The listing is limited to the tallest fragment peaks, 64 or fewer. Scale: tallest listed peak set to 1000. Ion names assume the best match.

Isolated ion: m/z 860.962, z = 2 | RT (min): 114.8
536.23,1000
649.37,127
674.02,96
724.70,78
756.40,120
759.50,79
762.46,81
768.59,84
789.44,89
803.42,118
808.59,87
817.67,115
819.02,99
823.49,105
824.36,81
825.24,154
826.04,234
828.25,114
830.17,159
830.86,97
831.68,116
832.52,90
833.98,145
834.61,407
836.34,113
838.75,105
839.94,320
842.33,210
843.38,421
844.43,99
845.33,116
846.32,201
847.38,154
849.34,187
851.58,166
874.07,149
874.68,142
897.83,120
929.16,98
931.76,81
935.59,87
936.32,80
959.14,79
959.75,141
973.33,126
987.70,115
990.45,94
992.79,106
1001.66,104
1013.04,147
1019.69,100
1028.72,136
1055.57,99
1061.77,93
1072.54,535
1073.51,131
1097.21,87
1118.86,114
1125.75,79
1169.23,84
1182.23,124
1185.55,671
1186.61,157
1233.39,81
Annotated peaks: y4 536.23, y5 649.37, y6 762.46, y8 1019.69, b9 1072.54, b10 1185.55, b9-NH3 1055.57, b9 isotope 1073.51, b10 isotope 1186.61
Possible identities:
  [+57.0215]-LFADVVQELLPEYK 40%
  another sequence or form 60%
Observed mass: 1719.909 Da

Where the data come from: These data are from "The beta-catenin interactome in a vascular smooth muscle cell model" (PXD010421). Source organism: Rattus norvegicus. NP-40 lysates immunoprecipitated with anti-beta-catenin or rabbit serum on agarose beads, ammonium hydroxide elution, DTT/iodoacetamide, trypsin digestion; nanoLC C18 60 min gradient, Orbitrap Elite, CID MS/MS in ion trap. Conditions of this sample: strain: A10 (ATCC CRL-1476); material: aortic vascular smooth muscle cells; medium: high glucose DMEM with 10% fetal bovine serum; treatment: anti-beta-catenin antibody pull-down; extract: immunoprecipitate eluate. Digested with trypsin. The instrument was LTQ Orbitrap Elite, and the fragmentation method was CID. Fragment masses are of low resolution, good to about 0.5 m/z.